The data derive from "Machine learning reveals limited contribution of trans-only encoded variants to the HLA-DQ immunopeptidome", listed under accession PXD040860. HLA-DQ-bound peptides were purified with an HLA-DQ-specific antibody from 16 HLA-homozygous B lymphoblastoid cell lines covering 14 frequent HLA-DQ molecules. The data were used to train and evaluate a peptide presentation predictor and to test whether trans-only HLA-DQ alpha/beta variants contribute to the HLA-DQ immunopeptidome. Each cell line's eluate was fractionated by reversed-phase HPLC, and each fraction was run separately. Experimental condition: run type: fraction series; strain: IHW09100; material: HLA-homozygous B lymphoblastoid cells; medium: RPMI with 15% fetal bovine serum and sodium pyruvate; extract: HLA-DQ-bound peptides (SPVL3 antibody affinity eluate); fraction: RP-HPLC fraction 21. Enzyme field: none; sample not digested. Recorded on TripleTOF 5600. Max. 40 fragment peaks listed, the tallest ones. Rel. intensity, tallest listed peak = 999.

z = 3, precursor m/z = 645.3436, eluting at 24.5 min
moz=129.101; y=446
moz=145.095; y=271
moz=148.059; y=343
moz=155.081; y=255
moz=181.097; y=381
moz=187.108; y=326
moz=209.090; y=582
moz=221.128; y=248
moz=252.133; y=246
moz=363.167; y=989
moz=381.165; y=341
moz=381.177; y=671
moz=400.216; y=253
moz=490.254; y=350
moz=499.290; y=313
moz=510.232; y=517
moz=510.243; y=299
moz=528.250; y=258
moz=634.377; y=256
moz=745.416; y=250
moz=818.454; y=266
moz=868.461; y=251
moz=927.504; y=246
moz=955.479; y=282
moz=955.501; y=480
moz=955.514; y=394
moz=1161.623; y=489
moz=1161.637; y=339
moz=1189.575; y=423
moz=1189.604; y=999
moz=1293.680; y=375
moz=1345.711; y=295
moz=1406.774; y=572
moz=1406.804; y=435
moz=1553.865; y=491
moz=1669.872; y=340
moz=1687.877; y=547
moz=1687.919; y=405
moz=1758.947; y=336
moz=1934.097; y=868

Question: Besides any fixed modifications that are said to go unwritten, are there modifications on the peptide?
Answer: Yes, record cyclisation to pyroglutamate on the N-terminus.

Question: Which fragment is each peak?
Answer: 148.059 y1 +E, 490.254 y4 +KDV, 745.416 y7 +VGV, 1293.680 y12, 1406.774 y13 +L, 1553.865 y14 +F, 209.090 b2 +(pyro)-QP, 381.177 b4 +AT, 528.250 b5 +F, 868.461 b8 +LAR, 955.501 b9 +S, 1189.604 b11 +PH, 1345.711 b13 +VG, 1687.877 b16 +VKD, 363.167 b4-H2O, 510.232 b5-H2O, 1669.872 b16-H2O, 181.097 a2, 252.133 a3, 927.504 a9, 1161.623 a11, 400.216 internal-GVKD

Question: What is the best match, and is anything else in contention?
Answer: (pyro)-QPATFLARSPHVGVKDVE
Assignment confidence: 99%

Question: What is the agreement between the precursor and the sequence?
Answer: Error +1.7 ppm vs. calculated m/z 645.3425.